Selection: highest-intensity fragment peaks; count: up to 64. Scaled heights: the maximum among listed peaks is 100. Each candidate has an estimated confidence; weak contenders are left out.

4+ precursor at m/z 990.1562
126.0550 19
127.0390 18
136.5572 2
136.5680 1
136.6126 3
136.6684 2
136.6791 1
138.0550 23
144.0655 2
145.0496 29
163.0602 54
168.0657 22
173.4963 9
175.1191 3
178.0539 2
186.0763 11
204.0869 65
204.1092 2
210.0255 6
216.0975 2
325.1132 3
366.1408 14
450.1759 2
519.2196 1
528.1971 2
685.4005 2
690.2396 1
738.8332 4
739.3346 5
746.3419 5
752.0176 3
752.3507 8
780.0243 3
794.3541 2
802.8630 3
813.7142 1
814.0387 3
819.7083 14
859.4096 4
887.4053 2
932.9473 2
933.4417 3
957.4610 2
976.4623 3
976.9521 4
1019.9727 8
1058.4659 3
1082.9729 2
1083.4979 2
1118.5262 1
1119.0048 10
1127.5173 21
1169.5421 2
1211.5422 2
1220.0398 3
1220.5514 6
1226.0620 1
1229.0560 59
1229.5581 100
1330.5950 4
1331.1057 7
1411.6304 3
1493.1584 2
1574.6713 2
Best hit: TN(HexNAc2Hex8)SSFIQGFVDHVKEDC(cam)DR with an M+1 precursor - 90%
Modifications: an N-glycan of composition HexNAc2Hex8 on N2 and carbamidomethylation on C17
Monoisotopic mass: 3955.5934 Da
Bonds covered: 9 of 18
Source protein: Prosaposin (Psap, Q61207)
Order taken from the database: T1-N2, G8-D11, H12-D16, C17-D18
Fragment annotation: HexNAc fragment oxonium at 138.06, HexNAc fragment oxonium at 144.07, HexNAc-2H2O oxonium at 168.07, y1 at 175.12, HexNAc-H2O oxonium at 186.08, HexNAc oxonium at 204.09, b2 at 216.10, HexHexNAc oxonium at 366.14, y3 at 450.18, b5-H2O at 519.22, Hex2HexNAc oxonium at 528.20, y12(2+) at 738.83, y12(2+) isotope at 739.33, Y0(3+) at 752.02, Y0(3+) isotope at 752.35, y13-NH3(2+) at 794.35, y13(2+) at 802.86, Y1(3+) at 819.71, y14(2+) at 859.41, Y2(3+) at 887.41, y15(2+) at 932.95, y15(2+) isotope at 933.44, y16(2+) at 976.46, y17(2+) at 1019.97, y8 at 1058.47, Y0(2+) at 1127.52, Y1(2+) at 1229.06, Y1(2+) isotope at 1229.56, Y2(2+) at 1330.60, Y2(2+) isotope at 1331.11, Y3(2+) at 1411.63

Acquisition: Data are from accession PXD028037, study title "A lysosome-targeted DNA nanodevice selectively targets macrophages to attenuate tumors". This one is from Mus musculus. Protein cleavage by trypsin. The instrument was Orbitrap Fusion Lumos, and the fragmentation method was HCD.